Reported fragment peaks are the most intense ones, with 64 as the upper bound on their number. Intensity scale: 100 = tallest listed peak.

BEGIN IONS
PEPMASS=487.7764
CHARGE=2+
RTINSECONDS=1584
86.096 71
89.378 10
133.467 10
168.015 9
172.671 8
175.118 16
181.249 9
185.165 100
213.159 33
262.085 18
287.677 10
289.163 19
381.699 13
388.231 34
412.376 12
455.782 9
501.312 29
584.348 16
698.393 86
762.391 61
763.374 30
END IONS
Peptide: LVNM[+15.9949]LVNR - 0.99
Elemental formula: C41H75N13O12S; Calculated monoisotopic mass: 973.5379 Da; Precursor error: +0.4 ppm; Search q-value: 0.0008
Assigned peaks:
86.096: Imm-L/I
175.118: y_1+
185.165: a_2+
213.159: b_2+
262.085: internal-NM[+15.9949]
289.163: y_2+
381.699: y_6++
388.231: y_3+
501.312: y_4+
584.348: y_5-CH4SO+
698.393: y_6-CH4SO+
762.391: y_6+

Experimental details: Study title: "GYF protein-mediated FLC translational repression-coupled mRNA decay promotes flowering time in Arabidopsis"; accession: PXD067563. Source organism: Arabidopsis thaliana. Conditions of this sample: material: seedlings; time: 1 week old; genotype: wild type; treatment: GFP-Trap pull-down; extract: GFP-Trap immunoprecipitate, on-bead digest. The sample was digested using trypsin. MS instrument: Orbitrap Eclipse | fragmentation: HCD.